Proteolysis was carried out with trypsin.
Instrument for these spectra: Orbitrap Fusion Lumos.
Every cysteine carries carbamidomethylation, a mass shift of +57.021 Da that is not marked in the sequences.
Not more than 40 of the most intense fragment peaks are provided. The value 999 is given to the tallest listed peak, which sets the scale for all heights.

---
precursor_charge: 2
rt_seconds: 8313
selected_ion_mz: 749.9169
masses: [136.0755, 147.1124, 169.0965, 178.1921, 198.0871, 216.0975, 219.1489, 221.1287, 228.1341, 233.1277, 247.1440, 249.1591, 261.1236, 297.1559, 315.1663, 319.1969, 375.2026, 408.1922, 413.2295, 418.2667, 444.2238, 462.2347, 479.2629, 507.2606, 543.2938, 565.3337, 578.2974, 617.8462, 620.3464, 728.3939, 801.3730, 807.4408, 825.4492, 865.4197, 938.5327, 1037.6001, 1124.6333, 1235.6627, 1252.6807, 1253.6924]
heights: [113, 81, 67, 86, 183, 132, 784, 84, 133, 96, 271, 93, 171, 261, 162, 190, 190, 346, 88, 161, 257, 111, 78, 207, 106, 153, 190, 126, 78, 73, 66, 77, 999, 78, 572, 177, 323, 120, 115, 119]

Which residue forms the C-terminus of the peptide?
K = lysine.

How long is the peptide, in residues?
Length: 13 residues.

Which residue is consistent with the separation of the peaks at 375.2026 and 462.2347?
The spacing of 87.0321 matches serine (S), whose residue mass is 87.0320.

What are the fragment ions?
136.0755 -> immonium Y; 147.1124 -> y_1; 198.0871 -> int. QS-H2O; 216.0975 -> int. QS; 219.1489 -> a_2; 228.1341 -> int. VQ; 233.1277 -> int. PY-CO; 247.1440 -> b_2; 261.1236 -> int. PY; 297.1559 -> int. VQS-H2O; 315.1663 -> int. VQS; 319.1969 -> y_3; 375.2026 -> b_3; 408.1922 -> int. PYF; 413.2295 -> y_7++; 418.2667 -> y_4; 444.2238 -> b_4-H2O; 462.2347 -> b_4; 507.2606 -> int. PYFV; 543.2938 -> b_5-H2O; 565.3337 -> y_5; 578.2974 -> int. PYFVA; 617.8462 -> y_11-H2O++; 728.3939 -> y_6; 807.4408 -> y_7-H2O; 825.4492 -> y_7; 938.5327 -> y_8; 1037.6001 -> y_9; 1124.6333 -> y_10; 1235.6627 -> y_11-NH3; 1252.6807 -> y_11; 1253.6924 -> y_11 isotope

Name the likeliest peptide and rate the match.
1. FVQSVLPYFVATK (near certain, 99%)

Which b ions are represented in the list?
b2, b3 and b4.

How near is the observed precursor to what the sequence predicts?
m/z calculated: 749.9189. Resulting error: -2.6 ppm.